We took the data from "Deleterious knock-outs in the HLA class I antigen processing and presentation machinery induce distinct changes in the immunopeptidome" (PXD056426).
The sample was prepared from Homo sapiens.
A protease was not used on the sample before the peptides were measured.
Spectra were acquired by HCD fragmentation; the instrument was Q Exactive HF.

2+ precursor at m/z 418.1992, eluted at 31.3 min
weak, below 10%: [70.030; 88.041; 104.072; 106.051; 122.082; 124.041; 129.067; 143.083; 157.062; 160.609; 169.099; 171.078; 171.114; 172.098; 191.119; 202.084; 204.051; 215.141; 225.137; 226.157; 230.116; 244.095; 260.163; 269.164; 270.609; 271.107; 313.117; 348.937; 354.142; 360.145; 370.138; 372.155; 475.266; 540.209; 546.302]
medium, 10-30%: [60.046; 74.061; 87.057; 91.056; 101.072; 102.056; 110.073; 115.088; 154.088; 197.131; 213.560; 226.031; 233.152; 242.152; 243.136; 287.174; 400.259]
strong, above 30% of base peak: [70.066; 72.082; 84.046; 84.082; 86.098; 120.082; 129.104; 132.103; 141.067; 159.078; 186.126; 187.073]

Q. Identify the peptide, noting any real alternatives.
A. GEGGSSTQL 0.99

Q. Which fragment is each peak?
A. imm(S) 60.046; imm(T) 74.061; imm(E-18) 84.046; imm(L/I) 86.098; imm(Q) 101.072; imm(E) 102.056; y1 132.103; a2 159.078; b2 187.073; int GGS 202.084; y2-18 242.152; y2-17 243.136; b3 244.095; y2 260.163; b5-18 370.138

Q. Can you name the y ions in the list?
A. y1 and y2.

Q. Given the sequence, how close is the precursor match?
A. The theoretical m/z is 418.1932, which gives an error of +14.3 ppm.

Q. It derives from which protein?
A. E3 ubiquitin-protein ligase HUWE1 (HUWE1, Q7Z6Z7), residues 2792 to 2800.

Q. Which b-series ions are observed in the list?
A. b2 and b3.